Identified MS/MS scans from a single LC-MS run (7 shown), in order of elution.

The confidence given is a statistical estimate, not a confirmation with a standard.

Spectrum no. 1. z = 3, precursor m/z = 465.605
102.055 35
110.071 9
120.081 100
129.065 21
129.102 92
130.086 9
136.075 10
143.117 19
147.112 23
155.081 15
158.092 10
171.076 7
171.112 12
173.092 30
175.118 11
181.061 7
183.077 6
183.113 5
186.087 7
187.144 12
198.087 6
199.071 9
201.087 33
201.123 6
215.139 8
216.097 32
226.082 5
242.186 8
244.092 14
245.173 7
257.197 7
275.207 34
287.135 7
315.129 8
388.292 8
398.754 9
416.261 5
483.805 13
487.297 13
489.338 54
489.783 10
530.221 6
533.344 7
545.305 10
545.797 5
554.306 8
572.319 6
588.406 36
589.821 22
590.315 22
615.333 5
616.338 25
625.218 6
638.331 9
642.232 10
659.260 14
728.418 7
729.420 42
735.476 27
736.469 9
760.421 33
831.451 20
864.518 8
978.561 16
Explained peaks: a1 = 102.055, H immonium = 110.071, y1-18 = 129.102, y1-17 = 130.086, y1 = 147.112, a2 = 173.092, b2-18 = 183.077, b2 = 201.087, y2-18 = 257.197, y2 = 275.207, y7^2+ = 398.754, y9^2+ = 483.805, y10^2+ = 533.344, b12-17^2+ = 616.338
Shortlist: {"EAEVAVHTILGKK": 0.98}
Calculated mass: 1393.7929 Da
Bond coverage: 6 of 12
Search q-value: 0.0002
Measured neutral mass: 1393.793 Da
Looks chimeric with: TNAENEFVTIKK/3 at m/z 465.25, with b2 = 216.097, b3 = 287.135, y3 = 388.292, y4 = 489.338, b5 = 530.221, y5 = 588.406, b6 = 659.260, y6 = 735.476, y7 = 864.518, y8 = 978.561

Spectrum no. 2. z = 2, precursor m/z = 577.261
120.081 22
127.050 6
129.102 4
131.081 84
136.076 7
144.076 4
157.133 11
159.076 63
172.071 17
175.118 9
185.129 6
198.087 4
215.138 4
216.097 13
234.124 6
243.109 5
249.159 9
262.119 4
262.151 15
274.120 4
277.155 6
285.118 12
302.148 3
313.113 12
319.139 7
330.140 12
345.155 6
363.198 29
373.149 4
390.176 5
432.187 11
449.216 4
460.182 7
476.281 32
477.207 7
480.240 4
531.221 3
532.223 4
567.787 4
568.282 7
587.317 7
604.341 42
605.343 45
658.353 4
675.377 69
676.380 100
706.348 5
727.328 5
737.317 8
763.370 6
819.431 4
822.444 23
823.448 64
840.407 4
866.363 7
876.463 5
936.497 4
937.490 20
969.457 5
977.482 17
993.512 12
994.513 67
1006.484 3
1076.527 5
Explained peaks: F immonium = 120.081, y1 = 175.118, y3-17 = 330.140, y7 = 737.317, y8 = 866.363
Shortlist: {"SSIEAFGDDGR": 0.90}
Calculated mass: 1152.5047 Da
Bond coverage: 3 of 10
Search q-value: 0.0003
Measured neutral mass: 1152.507 Da
Looks chimeric with: SAGNFAQLTSR/2 at m/z 576.29, with b2 = 159.076, b3 = 216.097, y2 = 262.151, y3 = 363.198, y4 = 476.281, b5 = 477.207, y5 = 604.341, y6 = 675.377, y7 = 822.444, y9 = 993.512

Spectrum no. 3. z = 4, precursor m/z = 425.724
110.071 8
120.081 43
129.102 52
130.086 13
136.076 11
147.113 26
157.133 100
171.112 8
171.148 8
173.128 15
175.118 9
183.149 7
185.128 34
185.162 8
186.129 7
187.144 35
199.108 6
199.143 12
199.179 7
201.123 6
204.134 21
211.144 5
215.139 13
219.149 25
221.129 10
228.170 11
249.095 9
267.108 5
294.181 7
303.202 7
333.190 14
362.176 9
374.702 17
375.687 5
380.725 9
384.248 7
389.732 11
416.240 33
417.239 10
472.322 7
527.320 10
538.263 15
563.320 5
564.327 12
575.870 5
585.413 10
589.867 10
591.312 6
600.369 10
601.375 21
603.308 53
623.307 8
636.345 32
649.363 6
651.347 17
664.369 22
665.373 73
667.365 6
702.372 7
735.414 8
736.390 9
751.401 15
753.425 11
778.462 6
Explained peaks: H immonium = 110.071, F immonium = 120.081, y1-18 = 129.102, y1-17 = 130.086, y1 = 147.113, b2-17 = 211.144, b2 = 228.170, y2 = 294.181, b5 = 527.320, y5 = 591.312
Shortlist: {"KVLADLAM[Oxidation]NHPEAFK": 0.90}
Calculated mass: 1698.8763 Da
Bond coverage: 5 of 14
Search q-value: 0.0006
Measured neutral mass: 1698.867 Da

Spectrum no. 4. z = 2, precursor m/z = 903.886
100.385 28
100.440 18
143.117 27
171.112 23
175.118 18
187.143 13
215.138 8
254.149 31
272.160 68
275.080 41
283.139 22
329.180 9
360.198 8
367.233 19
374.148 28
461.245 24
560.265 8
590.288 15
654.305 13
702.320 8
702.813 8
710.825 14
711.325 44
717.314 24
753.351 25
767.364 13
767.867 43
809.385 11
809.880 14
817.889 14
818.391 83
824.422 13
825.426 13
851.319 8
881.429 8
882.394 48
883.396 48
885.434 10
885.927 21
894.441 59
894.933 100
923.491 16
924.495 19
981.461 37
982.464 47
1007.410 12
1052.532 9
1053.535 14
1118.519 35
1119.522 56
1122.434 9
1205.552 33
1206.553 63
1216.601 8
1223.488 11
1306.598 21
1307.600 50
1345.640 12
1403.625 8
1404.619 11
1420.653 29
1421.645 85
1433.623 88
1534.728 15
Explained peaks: y1 = 175.118, b2 = 275.080, b3 = 374.148, y13^2+ = 717.314, y7 = 851.319, y9 = 1007.410, y10 = 1122.434, y11 = 1223.488, y13 = 1433.623
Shortlist: {"NC[Carbamidomethyl]VPLTDGVNC[Carbamidomethyl]GNC[Carbamidomethyl]AR": 0.90}
Calculated mass: 1805.7607 Da
Bond coverage: 7 of 15
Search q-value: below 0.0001
Measured neutral mass: 1805.757 Da
Looks chimeric with: GITINTSHVEYETANR/2 at m/z 902.94, with b2 = 171.112, b3 = 272.160, y3 = 360.198, y4 = 461.245, y5 = 590.288, y6 = 753.351, b8 = 824.422, y7 = 882.394, b9 = 923.491, y8 = 981.461, b10 = 1052.532, y9 = 1118.519, y10 = 1205.552, y11 = 1306.598

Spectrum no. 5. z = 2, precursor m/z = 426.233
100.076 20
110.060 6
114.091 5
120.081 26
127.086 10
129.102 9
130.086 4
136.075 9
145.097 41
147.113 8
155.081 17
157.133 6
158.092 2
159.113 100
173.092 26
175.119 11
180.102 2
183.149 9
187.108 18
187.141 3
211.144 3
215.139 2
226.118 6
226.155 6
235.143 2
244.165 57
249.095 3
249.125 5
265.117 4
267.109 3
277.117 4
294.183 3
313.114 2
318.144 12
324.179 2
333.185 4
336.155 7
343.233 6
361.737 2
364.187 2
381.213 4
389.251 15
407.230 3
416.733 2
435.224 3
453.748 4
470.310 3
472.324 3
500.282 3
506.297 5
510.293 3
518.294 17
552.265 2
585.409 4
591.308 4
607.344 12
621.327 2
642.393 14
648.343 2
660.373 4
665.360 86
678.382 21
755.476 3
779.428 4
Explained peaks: F immonium = 120.081, y1-17 = 158.092, a2 = 159.113, y1 = 175.119, b2 = 187.108, internal-TL = 215.139, internal-FE-28 = 249.125, internal-FE = 277.117, y5-18^2+ = 324.179, y5^2+ = 333.185, y3 = 389.251, y4-18 = 500.282, y4 = 518.294, y5 = 665.360
Shortlist: {"SVFETLR": 0.90}
Calculated mass: 850.4549 Da
Bond coverage: 4 of 6
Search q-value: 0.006
Measured neutral mass: 850.451 Da

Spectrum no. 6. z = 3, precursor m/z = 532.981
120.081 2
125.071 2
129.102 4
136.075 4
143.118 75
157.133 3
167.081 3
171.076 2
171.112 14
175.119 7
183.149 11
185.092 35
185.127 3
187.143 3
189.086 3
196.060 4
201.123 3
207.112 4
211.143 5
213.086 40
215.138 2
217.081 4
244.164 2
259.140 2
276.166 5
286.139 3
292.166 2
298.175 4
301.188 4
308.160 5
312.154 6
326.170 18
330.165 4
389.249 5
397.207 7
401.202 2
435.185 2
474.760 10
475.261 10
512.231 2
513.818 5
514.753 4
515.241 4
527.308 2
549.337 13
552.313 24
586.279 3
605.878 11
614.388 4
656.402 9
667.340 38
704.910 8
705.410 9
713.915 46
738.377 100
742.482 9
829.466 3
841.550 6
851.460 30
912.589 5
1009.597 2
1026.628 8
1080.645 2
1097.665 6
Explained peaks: y1-18 = 129.102, a2 = 143.118, internal-LA-28 = 157.133, b2 = 171.112, internal-LA = 185.127, internal-TL-28 = 187.143, internal-DT-28 = 189.086, internal-VT = 201.123, internal-TL = 215.138, internal-DT = 217.081, y2 = 244.164, b3 = 286.139, y3 = 301.188, internal-IDT-18 = 312.154, internal-IDT = 330.165, internal-DTLA = 401.202, y10^2+ = 513.818, precursor-17^3+ = 527.308, y11^2+ = 549.337, y12^2+ = 605.878, y6 = 614.388, y13^2+ = 656.402, b7-18 = 667.340, y14-18^2+ = 704.910, y14-18^2+ isotope = 705.410, y14^2+ = 713.915, b8-18 = 738.377, y7 = 742.482, y8 = 841.550, y9 = 912.589, y10-17 = 1009.597, y10 = 1026.628, y11-17 = 1080.645, y11 = 1097.665
Shortlist: {"GIDTLANAVKVTLGPK": 0.99}
Calculated mass: 1595.9247 Da
Bond coverage: 11 of 15
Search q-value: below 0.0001
Species: Bacteroides intestinalis
Measured neutral mass: 1595.921 Da

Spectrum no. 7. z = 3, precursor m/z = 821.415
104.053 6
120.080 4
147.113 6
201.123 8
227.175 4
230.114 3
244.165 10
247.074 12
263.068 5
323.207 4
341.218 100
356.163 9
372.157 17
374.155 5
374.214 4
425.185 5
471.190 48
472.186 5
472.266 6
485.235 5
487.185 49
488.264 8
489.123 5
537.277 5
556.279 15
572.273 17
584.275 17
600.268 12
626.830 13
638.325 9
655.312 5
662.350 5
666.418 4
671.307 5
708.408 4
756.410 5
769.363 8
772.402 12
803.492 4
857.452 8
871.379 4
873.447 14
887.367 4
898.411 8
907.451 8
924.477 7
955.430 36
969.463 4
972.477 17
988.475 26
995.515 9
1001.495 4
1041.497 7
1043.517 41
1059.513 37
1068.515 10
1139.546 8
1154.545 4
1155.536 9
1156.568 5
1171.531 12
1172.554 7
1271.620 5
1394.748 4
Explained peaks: M immonium = 104.053, y4 = 374.214, y5 = 537.277, y6 = 638.325, b7 = 666.418, y7 = 769.363, y8 = 898.411, y9 = 955.430, y21^2+ = 1041.497, y10 = 1068.515, y11 = 1139.546
Shortlist: {"LGIPTALTNDANAAAIGEMTYGAAR": 0.90}
Calculated mass: 2461.2271 Da
Bond coverage: 10 of 24
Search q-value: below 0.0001
Measured neutral mass: 2461.223 Da

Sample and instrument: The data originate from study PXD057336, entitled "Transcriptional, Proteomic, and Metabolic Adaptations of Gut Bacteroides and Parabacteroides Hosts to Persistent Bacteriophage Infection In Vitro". The proteins underwent trypsin digestion. Acquired on Orbitrap Exploris 480 with HCD.